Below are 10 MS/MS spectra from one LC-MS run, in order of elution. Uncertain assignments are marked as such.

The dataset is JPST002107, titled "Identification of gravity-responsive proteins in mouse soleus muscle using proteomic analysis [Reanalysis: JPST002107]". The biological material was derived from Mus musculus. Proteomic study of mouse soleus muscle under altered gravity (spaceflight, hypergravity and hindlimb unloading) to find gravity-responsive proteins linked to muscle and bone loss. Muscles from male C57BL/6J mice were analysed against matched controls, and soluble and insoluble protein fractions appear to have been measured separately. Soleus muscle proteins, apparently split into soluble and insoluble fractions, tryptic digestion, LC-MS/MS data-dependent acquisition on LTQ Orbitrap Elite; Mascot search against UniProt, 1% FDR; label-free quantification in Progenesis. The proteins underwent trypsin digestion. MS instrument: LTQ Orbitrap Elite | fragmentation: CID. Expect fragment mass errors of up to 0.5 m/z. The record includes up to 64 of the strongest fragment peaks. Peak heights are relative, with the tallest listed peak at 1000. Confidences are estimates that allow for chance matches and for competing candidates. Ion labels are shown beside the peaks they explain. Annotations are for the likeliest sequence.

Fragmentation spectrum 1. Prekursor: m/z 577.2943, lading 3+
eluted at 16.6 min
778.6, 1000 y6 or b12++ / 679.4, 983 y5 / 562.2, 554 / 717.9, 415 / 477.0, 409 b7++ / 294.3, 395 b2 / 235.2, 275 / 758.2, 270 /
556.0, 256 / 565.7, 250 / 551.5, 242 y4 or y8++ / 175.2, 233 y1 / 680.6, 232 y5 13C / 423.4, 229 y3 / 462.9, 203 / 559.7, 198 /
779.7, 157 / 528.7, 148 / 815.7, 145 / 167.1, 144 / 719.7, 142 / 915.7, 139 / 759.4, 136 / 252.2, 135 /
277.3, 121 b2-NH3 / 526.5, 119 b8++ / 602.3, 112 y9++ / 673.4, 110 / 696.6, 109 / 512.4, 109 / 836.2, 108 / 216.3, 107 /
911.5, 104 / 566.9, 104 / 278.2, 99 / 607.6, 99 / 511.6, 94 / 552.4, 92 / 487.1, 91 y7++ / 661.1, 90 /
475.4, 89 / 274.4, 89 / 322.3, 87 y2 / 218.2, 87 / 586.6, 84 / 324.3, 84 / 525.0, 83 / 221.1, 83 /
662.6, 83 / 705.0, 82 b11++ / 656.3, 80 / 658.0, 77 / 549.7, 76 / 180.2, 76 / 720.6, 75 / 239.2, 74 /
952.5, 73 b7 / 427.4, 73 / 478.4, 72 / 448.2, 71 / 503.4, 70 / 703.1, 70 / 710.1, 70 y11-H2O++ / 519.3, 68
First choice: RHPHTEH(cam)VQQTFR - 45% or RHPHTE(cam)HVQQTFR - 15% or RHPH(cam)TEHVQQTFR - 5% or another sequence or form - 35%

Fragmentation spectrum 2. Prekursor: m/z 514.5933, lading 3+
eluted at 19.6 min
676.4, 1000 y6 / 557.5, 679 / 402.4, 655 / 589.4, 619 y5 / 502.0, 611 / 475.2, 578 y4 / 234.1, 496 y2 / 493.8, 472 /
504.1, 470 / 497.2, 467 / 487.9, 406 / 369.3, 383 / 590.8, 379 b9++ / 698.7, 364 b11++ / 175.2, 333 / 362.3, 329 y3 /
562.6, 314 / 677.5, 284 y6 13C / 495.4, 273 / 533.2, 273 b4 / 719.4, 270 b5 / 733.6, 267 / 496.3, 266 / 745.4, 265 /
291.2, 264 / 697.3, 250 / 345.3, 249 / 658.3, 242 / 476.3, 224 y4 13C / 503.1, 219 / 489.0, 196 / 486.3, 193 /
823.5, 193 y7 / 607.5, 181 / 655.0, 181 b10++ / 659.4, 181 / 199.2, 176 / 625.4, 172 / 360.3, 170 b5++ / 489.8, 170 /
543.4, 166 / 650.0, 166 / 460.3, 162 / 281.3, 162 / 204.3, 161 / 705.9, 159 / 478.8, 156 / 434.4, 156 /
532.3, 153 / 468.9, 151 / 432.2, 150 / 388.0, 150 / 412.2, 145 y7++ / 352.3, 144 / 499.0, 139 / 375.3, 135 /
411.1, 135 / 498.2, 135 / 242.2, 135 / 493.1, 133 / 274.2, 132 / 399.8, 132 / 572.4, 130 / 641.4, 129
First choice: KKEFE(cam)M(ox)SNLQSK - 50% or (cam)-KKEFEM(ox)SNLQSK - 15% or another sequence or form - 35%

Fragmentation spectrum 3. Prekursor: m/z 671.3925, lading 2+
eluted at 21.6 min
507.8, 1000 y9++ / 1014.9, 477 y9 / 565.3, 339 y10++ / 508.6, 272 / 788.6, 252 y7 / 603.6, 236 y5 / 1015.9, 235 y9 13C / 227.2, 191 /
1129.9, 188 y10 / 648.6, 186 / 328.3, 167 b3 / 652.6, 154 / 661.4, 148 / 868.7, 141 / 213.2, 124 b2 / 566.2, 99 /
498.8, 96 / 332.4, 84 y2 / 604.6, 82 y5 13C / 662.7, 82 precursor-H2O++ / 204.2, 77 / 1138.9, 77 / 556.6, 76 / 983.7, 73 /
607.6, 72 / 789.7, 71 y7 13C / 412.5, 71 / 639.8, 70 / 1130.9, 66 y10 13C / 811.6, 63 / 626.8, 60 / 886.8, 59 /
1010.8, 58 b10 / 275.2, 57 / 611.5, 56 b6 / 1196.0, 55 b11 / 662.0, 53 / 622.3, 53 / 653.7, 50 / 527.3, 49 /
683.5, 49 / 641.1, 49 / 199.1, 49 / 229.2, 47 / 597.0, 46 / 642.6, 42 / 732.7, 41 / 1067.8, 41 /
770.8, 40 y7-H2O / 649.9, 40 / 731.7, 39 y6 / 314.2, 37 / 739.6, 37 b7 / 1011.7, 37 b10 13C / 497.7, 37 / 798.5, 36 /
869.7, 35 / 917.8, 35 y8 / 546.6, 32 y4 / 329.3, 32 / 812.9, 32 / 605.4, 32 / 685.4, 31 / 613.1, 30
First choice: VLDPEGKGTIK(cam)K - 50% or VLDPEGKGTIKK(cam) - 20% or another sequence or form - 30%

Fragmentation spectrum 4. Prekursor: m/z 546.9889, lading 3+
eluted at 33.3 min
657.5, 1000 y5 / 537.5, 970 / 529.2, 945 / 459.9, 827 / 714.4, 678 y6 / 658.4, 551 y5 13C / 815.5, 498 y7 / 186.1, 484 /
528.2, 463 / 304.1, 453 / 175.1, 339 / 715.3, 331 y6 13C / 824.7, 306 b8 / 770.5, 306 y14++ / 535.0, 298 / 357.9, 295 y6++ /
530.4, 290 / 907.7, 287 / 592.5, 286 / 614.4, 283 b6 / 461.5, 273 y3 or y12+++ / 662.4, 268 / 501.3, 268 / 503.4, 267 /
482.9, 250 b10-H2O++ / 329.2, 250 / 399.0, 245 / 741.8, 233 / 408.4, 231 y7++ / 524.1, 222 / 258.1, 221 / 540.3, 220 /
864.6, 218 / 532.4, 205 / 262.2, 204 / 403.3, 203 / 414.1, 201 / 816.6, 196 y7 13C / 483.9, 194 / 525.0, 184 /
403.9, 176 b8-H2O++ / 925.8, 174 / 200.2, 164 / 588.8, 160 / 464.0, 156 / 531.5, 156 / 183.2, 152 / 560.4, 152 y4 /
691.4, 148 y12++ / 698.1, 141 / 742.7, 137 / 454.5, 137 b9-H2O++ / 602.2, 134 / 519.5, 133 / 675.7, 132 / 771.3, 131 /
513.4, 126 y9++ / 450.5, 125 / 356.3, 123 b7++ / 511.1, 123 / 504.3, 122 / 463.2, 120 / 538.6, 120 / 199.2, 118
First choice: VGTTRVPLTGPVK(cam)EK - 50% or VGTTRVPLTGPVKE(cam)K - 15% or another sequence or form - 35%

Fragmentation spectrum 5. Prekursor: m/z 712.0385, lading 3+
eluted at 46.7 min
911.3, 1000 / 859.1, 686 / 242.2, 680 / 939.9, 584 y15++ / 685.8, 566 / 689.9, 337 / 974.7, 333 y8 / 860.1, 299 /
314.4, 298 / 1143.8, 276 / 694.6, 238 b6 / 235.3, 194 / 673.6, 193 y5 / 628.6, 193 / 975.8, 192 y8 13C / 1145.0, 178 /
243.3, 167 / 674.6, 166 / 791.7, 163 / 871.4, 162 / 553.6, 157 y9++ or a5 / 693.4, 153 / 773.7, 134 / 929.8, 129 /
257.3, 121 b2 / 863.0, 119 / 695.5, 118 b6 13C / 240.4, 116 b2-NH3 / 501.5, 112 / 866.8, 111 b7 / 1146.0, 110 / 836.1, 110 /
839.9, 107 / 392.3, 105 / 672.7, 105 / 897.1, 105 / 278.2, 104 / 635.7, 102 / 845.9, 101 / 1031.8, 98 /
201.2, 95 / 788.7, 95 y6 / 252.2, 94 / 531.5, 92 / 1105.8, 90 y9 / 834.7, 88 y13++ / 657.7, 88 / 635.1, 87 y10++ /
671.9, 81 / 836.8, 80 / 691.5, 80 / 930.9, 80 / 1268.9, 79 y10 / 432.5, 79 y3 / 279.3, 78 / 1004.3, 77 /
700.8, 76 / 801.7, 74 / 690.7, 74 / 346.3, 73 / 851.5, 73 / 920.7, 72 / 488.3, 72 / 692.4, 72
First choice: KKPLNID(cam)YMGEDQLREK - 35% or KK(cam)PLNIDYMGEDQLREK - 15% or (cam)-KKPLNIDYMGEDQLREK - 10% or K(cam)KPLNIDYMGEDQLREK - 10% or another sequence or form - 30%

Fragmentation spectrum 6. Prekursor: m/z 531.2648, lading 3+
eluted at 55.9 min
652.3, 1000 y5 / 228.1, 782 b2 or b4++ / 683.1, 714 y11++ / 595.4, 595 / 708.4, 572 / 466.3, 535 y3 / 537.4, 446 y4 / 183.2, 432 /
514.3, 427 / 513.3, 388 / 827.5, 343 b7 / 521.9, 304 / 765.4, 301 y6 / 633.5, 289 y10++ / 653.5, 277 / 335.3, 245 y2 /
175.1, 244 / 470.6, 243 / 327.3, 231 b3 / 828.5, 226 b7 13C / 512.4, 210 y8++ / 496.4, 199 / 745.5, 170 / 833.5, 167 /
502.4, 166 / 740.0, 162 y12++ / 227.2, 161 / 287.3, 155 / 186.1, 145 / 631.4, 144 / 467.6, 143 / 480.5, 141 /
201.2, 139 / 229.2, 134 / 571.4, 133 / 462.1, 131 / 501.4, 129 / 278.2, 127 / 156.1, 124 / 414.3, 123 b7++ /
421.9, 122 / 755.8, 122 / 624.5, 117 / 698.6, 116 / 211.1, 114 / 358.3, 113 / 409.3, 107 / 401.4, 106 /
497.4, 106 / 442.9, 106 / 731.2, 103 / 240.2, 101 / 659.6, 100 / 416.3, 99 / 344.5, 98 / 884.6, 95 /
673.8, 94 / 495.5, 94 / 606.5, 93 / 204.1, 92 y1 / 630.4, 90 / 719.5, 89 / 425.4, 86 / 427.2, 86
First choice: LNVKNEELDAMMK(cam) - 20% or LNVKNEELDAM(cam)MK - 20% or LNVKNEELDAMM(cam)K - 20% or LNVKNEELD(cam)AMMK - 10% or another sequence or form - 30%

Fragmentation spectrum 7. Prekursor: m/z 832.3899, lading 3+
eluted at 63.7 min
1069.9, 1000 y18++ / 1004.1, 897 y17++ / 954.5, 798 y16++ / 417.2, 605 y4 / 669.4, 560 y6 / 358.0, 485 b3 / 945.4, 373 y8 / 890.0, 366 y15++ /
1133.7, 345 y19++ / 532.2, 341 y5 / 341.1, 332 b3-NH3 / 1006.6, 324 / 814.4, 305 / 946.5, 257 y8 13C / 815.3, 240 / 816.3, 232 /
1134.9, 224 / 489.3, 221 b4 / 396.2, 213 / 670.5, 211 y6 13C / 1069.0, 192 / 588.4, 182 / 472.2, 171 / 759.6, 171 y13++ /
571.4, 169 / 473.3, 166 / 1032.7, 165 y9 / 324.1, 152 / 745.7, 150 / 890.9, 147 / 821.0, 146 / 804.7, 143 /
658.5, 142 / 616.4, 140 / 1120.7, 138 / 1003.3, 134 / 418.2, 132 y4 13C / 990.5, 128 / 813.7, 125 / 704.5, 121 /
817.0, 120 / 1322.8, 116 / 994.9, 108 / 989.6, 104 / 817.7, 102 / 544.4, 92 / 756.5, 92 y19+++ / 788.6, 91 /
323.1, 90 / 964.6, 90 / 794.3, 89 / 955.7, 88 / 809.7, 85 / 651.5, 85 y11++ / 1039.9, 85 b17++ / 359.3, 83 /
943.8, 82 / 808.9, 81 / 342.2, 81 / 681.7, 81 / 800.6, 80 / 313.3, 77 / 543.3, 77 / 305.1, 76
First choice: NNEMVQ(deam)FNTDRISLYHDNAGR - 35% or NNEMVQFN(deam)TDRISLYHDNAGR - 30% or NNEMVQFNTDRISLYHDNAGR via the M+1 peak - 20% or another sequence or form - 15%

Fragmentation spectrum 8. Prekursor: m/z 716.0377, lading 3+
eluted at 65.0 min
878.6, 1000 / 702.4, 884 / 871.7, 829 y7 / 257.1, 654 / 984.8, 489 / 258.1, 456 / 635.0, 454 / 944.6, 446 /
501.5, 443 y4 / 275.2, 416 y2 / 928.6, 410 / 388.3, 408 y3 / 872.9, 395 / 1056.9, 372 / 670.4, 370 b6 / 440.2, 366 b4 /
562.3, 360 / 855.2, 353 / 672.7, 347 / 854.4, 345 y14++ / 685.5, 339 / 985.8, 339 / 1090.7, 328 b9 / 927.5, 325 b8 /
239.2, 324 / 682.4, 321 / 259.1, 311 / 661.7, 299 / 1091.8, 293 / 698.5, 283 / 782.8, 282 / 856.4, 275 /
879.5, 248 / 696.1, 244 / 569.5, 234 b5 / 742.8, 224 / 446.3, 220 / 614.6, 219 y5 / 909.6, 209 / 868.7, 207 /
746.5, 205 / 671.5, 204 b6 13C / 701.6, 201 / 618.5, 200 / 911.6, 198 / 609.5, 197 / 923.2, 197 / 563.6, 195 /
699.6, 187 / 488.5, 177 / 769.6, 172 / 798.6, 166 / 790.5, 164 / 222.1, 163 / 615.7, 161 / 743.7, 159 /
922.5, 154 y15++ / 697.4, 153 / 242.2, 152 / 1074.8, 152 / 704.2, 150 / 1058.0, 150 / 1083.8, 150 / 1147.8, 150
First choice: (carb)-ASTHETWAYGKEQILLQK - 90%

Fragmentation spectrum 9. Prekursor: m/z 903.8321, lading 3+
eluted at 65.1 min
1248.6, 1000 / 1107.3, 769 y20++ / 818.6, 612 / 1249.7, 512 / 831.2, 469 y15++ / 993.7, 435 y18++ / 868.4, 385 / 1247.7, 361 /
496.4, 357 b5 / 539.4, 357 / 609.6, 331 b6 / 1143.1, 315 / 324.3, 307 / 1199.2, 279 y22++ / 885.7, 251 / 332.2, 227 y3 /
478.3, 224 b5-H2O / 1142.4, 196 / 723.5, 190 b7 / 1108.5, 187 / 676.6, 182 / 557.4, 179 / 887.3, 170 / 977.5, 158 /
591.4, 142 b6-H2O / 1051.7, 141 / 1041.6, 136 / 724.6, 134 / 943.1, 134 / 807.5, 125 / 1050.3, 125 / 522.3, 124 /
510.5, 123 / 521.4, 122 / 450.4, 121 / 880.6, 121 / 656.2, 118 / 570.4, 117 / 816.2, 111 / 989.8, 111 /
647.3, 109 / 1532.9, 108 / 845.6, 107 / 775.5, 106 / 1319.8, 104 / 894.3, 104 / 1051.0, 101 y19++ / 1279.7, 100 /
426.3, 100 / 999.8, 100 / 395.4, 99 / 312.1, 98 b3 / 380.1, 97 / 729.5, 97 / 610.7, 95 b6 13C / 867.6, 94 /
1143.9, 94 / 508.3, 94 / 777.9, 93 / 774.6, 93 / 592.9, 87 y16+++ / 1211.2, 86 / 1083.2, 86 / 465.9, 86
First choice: TPILAINPIDRPGEPENLHIADKGK via the M+1 peak - 80% or another sequence or form - 20%

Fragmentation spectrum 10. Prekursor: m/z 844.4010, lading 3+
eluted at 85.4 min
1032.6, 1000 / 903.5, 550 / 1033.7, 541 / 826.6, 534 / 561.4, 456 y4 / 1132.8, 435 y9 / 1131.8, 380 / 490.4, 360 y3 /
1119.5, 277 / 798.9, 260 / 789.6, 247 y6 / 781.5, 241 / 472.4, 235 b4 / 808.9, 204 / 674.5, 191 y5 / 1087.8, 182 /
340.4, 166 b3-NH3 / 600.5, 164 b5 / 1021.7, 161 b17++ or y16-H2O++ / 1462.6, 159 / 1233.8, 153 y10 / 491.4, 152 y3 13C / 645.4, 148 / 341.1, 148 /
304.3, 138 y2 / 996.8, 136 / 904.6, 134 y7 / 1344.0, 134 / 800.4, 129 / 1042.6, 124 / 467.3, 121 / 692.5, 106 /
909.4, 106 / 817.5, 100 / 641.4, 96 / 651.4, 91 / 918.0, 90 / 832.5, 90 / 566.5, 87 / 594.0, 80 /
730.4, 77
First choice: DKLDKYFMEQTVEDN(deam)LAWER - 70% or DKLDKYFMEQ(deam)TVEDNLAWER - 10% or DKLDKYFMEQTVEDNLAWER via the M+1 peak - 5% or another sequence or form - 15%